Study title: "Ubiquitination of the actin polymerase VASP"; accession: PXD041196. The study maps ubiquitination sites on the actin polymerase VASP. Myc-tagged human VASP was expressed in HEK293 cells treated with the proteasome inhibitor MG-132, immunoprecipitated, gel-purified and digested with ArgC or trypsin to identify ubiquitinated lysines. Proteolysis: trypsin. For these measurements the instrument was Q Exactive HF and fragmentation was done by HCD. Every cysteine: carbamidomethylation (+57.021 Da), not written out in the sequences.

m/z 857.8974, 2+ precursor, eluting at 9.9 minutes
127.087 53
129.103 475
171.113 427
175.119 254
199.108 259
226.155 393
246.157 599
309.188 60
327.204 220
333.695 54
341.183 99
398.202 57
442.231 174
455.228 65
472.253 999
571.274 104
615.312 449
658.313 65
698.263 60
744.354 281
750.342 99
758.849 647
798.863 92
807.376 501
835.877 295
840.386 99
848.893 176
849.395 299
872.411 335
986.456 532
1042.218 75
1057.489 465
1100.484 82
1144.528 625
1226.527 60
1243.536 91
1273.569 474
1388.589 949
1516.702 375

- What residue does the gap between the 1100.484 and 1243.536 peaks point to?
  The step is 143.052; glutamate (E) with methylation has residue mass 143.058 and matches it.

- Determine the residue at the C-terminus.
  Arginine, i.e. R.

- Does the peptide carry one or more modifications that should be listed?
  Yes, it bears methylation on E11.

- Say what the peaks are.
  y_1+ +R 175.119 | y_2+ +A 246.157 | y_4+ +PE 472.253 | y_5+ +E(me) 615.312 | y_6+ +E 744.354 | y_7+ +Q 872.411 | y_8+ +N 986.456 | y_9+ +A 1057.489 | y_10+ +S 1144.528 | y_11+ +E 1273.569 | y_12+ +D 1388.589 | y_13+ +K 1516.702 | y_13++ 758.849 | y_14++ +P 807.376 | b_2+ +TP 199.108 | b_3+ +K 327.204 | b_4+ +D 442.231 | b_5+ +E 571.274 | b_10+ 1100.484 | b_11+ +E(me) 1243.536 | y_4-NH3+ 455.228 | y_13-NH3++ 750.342 | y_14-NH3++ 798.863 | b_11-NH3+ 1226.527 | a_2+ 171.113 | prec-H2O++ 848.893 | internal PK 226.155 | internal PKD 341.183 | prec-H2O++ M+1 849.395

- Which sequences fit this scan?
  - TPKDESANQEE(me)PEAR (highly likely, 90%)